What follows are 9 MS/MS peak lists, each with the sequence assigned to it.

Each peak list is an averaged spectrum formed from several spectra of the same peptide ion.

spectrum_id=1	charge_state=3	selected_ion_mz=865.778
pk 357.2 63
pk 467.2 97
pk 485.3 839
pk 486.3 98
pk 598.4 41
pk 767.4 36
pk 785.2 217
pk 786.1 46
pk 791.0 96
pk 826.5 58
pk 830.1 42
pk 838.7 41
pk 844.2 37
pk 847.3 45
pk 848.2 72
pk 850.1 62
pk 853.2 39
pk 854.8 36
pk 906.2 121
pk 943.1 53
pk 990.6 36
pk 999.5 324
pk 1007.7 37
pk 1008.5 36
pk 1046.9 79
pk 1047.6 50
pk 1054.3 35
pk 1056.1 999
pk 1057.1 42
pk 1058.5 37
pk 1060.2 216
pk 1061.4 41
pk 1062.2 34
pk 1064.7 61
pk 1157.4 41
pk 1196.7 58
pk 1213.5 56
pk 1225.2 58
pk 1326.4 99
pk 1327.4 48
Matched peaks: 357.2 is a4; 467.2 is y5-H2O; 485.3 is y5; 486.3 is y5+i; 598.4 is y6; 767.4 is b8-H2O; 785.2 is b8; 786.1 is b8+i; 826.5 is y8; 906.2 is y17^2; 943.1 is b18^2; 999.5 is b19^2; 1056.1 is b20^2; 1196.7 is b23^2; 1225.2 is b24^2
Assignment: AEALDDGLPEDVLFGNLDLLPPSGK
Confidence: good, 90%
Alternative assignments: none in contention

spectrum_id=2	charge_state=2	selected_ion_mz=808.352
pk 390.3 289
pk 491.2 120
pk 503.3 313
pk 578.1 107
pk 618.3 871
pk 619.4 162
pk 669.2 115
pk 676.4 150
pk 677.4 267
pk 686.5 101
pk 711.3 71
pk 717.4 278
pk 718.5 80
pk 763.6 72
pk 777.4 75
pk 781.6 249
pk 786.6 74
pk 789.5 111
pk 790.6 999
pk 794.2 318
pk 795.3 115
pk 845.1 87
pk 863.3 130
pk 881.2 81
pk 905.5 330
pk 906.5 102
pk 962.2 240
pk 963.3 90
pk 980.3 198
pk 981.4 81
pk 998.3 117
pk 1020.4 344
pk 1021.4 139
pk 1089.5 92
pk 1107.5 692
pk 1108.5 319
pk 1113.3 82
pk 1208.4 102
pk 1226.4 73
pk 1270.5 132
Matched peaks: 390.3 is y4; 491.2 is b4-H2O; 503.3 is y5; 578.1 is b5-H2O; 618.3 is y6; 619.4 is y6+i; 686.5 is y13^2; 711.3 is b6; 717.4 is y7; 718.5 is y7+i; 786.6 is y8-H2O; 794.2 is b7-H2O; 795.3 is b7-H2O+i; 881.2 is b8-H2O; 905.5 is y9; 906.5 is y9+i; 980.3 is b9-H2O; 981.4 is b9-H2O+i; 998.3 is b9; 1020.4 is y10; 1021.4 is y10+i; 1089.5 is y11-H2O; 1107.5 is y11; 1108.5 is y11+i; 1113.3 is b10; 1208.4 is b11-H2O; 1226.4 is b11; 1270.5 is y12
Assignment: EDTYSDTSVDLGGEK
Confidence: firm, 99%
Alternative assignments: none in contention

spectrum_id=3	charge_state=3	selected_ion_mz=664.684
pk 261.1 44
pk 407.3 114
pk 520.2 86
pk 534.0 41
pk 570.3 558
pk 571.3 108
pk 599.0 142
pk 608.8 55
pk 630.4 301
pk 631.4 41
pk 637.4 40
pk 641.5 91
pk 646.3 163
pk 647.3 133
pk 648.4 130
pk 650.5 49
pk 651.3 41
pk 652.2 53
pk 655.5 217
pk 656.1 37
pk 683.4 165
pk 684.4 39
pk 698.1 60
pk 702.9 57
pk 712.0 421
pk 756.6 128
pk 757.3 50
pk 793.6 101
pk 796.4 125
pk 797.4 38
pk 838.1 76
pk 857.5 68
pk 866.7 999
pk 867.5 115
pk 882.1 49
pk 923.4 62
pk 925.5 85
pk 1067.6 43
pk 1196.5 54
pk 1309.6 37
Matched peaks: 261.1 is b2; 407.3 is y3; 520.2 is y8^2; 570.3 is y4; 571.3 is y4+i; 599.0 is b10^2; 641.5 is y10^2; 646.3 is b11-H2O^2; 655.5 is b11^2; 683.4 is y5; 684.4 is y5+i; 702.9 is b12-H2O^2; 712.0 is b12^2; 756.6 is y12^2; 793.6 is b13^2; 796.4 is y6; 797.4 is y6+i; 838.1 is y13^2; 857.5 is y14-H2O^2; 866.7 is y14^2; 925.5 is y7; 1067.6 is b9; 1196.5 is b10; 1309.6 is b11
Assignment: FLGYTEKDIELLYPYK
Confidence: firm, 99%
Alternative assignments: none in contention

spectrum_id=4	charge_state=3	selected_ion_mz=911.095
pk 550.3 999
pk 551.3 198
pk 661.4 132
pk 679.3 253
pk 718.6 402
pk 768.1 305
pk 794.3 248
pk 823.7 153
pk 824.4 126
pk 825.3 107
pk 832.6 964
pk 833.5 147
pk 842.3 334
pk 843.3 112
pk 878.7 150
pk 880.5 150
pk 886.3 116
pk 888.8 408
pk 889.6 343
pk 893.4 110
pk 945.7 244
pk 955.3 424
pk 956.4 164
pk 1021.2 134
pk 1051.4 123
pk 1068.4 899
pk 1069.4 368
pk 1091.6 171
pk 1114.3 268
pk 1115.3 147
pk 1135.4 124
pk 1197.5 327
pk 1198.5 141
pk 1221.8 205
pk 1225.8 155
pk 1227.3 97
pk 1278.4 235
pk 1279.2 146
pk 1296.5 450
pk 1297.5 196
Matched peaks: 550.3 is y4; 551.3 is y4+i; 679.3 is y5; 718.6 is y12^2; 768.1 is y13^2; 794.3 is y6; 832.6 is y14^2; 842.3 is b8; 843.3 is b8+i; 888.8 is y15^2; 945.7 is y16^2; 955.3 is b9; 956.4 is b9+i; 1021.2 is y8; 1051.4 is b10-NH3; 1068.4 is b10; 1069.4 is b10+i; 1091.6 is b20^2; 1135.4 is y9; 1197.5 is b11; 1198.5 is b11+i; 1221.8 is b22^2; 1296.5 is b12; 1297.5 is b12+i
Assignment: AGLENEDIIIEVNGENVQDEPYDR
Confidence: good, 90%
Alternative assignments: none in contention

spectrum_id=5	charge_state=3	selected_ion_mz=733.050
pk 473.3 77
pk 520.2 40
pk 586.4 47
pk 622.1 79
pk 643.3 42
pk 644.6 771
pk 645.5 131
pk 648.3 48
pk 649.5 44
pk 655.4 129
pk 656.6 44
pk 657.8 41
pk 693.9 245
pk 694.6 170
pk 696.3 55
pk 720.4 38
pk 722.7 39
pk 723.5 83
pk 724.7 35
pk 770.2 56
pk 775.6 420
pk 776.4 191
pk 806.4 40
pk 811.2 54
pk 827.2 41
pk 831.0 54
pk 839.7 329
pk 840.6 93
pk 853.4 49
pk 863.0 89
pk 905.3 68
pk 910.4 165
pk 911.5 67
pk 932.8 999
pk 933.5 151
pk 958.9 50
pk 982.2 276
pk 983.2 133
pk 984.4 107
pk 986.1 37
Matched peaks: 473.3 is y4; 520.2 is b4; 586.4 is y5; 644.6 is y10^2; 648.3 is b5; 693.9 is y11^2; 775.6 is y12^2; 806.4 is b12^2; 811.2 is b6; 839.7 is y13^2; 863.0 is b13^2; 910.4 is b7; 911.5 is b7+i; 932.8 is y14^2; 982.2 is y15^2
Assignment: AYVWQYVPFRDWILQGR
Confidence: firm, 99%
Alternative assignments: none in contention

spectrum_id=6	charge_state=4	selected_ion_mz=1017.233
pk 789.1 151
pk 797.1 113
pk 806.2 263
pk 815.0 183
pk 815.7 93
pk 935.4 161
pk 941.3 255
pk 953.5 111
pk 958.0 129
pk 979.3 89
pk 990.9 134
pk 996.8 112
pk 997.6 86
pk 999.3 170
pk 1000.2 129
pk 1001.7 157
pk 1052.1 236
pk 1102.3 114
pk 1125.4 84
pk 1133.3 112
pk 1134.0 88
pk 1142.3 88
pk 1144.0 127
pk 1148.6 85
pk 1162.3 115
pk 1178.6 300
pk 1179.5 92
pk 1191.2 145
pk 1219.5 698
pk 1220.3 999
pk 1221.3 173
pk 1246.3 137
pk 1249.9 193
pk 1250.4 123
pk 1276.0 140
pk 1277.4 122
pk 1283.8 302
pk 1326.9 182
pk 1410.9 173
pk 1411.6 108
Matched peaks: 815.0 is b16^2; 953.5 is y8; 1001.7 is y17^2; 1052.1 is y18^2; 1134.0 is y19^2; 1191.2 is y20^2; 1219.5 is y21^2; 1249.9 is y34^3; 1276.0 is y22^2; 1326.9 is y23^2; 1410.9 is y25^2
Assignment: AFTSQASATMHLPATIGDYTDFYSSLQHATNVGIM(ox)FR
Confidence: good, 90%
Alternative assignments: none in contention

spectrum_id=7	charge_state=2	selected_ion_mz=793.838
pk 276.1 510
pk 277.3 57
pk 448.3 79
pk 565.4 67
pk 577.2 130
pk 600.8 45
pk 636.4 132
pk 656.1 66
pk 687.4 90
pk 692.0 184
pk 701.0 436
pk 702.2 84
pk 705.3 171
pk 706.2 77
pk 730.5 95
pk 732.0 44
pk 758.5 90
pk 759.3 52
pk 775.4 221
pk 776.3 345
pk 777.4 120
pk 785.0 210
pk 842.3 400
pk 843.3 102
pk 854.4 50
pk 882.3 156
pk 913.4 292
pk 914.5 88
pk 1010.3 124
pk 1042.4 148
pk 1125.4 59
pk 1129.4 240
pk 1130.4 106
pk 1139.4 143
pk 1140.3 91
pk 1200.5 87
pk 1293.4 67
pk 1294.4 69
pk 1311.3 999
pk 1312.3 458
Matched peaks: 276.1 is y2; 565.4 is y10^2; 577.2 is y5; 600.8 is y11^2; 636.4 is y12^2; 656.1 is b7-H2O; 701.0 is y13^2; 705.3 is y6; 706.2 is y6+i; 758.5 is y14^2; 785.0 is prec-H2O^2; 842.3 is y7; 843.3 is y7+i; 854.4 is a9; 882.3 is b9; 913.4 is y8; 914.5 is y8+i; 1010.3 is b10; 1042.4 is y9; 1129.4 is y10; 1130.4 is y10+i; 1139.4 is b11; 1140.3 is b11+i; 1200.5 is y11; 1293.4 is b13-H2O; 1294.4 is b13-NH3; 1311.3 is b13; 1312.3 is b13+i
Assignment: ADEAASEAHQEGDTR
Confidence: firm, 99%
Alternative assignments: none in contention

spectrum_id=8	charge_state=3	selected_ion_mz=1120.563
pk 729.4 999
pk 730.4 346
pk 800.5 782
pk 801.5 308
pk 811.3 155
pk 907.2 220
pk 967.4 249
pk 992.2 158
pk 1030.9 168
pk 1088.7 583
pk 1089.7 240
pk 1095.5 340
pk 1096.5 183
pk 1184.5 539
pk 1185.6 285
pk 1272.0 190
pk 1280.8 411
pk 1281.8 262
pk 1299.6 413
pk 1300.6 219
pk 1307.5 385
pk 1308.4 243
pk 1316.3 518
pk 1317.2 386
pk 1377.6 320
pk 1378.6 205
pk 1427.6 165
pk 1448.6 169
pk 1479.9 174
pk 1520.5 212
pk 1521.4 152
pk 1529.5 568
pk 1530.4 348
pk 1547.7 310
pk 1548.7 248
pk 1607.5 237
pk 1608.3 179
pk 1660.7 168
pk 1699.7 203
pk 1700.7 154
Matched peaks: 729.4 is y7; 730.4 is y7+i; 800.5 is y8; 801.5 is y8+i; 907.2 is y18^2; 967.4 is b19^2; 992.2 is y20^2; 1030.9 is b20^2; 1088.7 is b21^2; 1095.5 is y11-H2O; 1184.5 is y12; 1185.6 is y12+i; 1280.8 is b25^2; 1299.6 is y13; 1300.6 is y13+i; 1316.3 is b26^2; 1377.6 is b13; 1378.6 is b13+i; 1427.6 is y14; 1448.6 is b14; 1479.9 is b29^2; 1529.5 is b30^2; 1547.7 is b15; 1548.7 is b15+i; 1607.5 is b32^2; 1660.7 is b16; 1699.7 is y17; 1700.7 is y17+i
Assignment: AFNNKGDGPYSLIAVINSAQDAPSEAPTEVGVK
Confidence: good, 90%
Alternative assignments: none in contention

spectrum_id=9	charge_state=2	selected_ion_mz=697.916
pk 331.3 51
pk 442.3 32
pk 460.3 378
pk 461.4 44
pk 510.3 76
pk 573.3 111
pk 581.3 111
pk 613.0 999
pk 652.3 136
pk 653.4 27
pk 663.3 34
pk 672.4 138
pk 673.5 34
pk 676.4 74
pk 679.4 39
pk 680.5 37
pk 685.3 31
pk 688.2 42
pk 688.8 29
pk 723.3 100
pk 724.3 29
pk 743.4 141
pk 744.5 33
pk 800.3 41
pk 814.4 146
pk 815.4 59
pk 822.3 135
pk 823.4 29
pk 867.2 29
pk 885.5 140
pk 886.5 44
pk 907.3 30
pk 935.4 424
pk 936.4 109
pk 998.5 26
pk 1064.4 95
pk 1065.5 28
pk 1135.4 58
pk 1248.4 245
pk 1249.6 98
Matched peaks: 331.3 is y3; 442.3 is y4-H2O; 460.3 is y4; 461.4 is y4+i; 510.3 is b5; 573.3 is y5; 581.3 is b6; 613.0 is y12^2; 652.3 is b7; 653.4 is b7+i; 672.4 is y6; 673.5 is y6+i; 688.8 is prec-H2O^2; 723.3 is b8; 724.3 is b8+i; 743.4 is y7; 744.5 is y7+i; 814.4 is y8; 815.4 is y8+i; 822.3 is b9; 823.4 is b9+i; 885.5 is y9; 886.5 is y9+i; 935.4 is b10; 936.4 is b10+i; 998.5 is y10; 1064.4 is b11; 1065.5 is b11+i; 1135.4 is b12; 1248.4 is b13; 1249.6 is b13+i
Assignment: GLPEIAAAVLEALK
Confidence: firm, 99%
Alternative assignments: none in contention

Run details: Sample species: Rattus norvegicus. Tandem mass spectra were obtained by CID. Expect fragment mass errors of up to 0.5 m/z.